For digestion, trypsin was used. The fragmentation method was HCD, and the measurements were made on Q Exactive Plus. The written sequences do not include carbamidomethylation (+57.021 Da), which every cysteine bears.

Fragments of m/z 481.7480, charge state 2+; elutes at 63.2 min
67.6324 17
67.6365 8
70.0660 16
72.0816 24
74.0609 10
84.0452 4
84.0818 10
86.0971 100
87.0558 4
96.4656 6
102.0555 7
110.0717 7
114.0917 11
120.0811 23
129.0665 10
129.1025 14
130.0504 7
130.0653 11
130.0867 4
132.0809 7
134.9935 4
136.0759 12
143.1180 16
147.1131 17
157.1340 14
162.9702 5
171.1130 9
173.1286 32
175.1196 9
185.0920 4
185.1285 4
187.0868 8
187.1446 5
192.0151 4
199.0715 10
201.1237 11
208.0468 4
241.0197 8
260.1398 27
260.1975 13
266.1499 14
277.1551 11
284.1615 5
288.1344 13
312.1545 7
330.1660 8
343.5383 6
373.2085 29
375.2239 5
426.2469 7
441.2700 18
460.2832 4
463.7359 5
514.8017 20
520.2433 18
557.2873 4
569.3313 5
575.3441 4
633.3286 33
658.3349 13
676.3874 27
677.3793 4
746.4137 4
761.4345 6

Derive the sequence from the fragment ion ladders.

The precursor ion at m/z 481.7480 carries charge 2+, so its neutral mass is 961.481 Da.

y series, C-terminal end first, starting from the mass of water plus a proton (19.018):
y1 147.1131: +128.0953 = K
y3 373.2085: +226.0954 = a gap, perhaps E + P
y4 520.2433: +147.0348 = M(+15.99)
y5 633.3286: +113.0853 = L/I
y6 746.4137: +113.0851 = L/I
Remainder from the last y ion to MH+: 216.08 = a gap, perhaps D + T, or E + S

From the N-terminus, the b series, with one proton (1.007) as its origin:
b1 130.0504: +129.0431 = a mass that would fit E
b3 330.1660: +200.1156 = a gap, perhaps L/I + S, or T + V

Across the two ladders, b 130.0504 to the complement of y 746.4137: 87.03 = S

Reading, N- to C-terminus: [129.0431]SLLM(+15.99)[226.0954]K (unresolved stretches are given as masses). I and L are not distinguished.

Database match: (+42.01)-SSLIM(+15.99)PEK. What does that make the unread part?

129.0431 = (+42.01)-S (calculated 129.043)
226.0954 = PE (calculated 226.095)
Whole peptide: calculated 961.479 Da, measured 961.481.

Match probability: 99%
Fragment assignments: 147.1131 (y1); 373.2085 (y3); 520.2433 (y4); 633.3286 (y5); 746.4137 (y6); 130.0504 (b1); 330.1660 (b3); 129.1025 (y1-H2O); 130.0867 (y1-NH3); 569.3313 (y5-CH4SO); 199.0715 (b2-H2O); 312.1545 (b3-H2O); 102.0555 (a1); 70.0660 (imm(P)); 84.0452 (imm(E-H2O)); 84.0818 (imm(K-NH3)); 86.0971 (imm(L/I))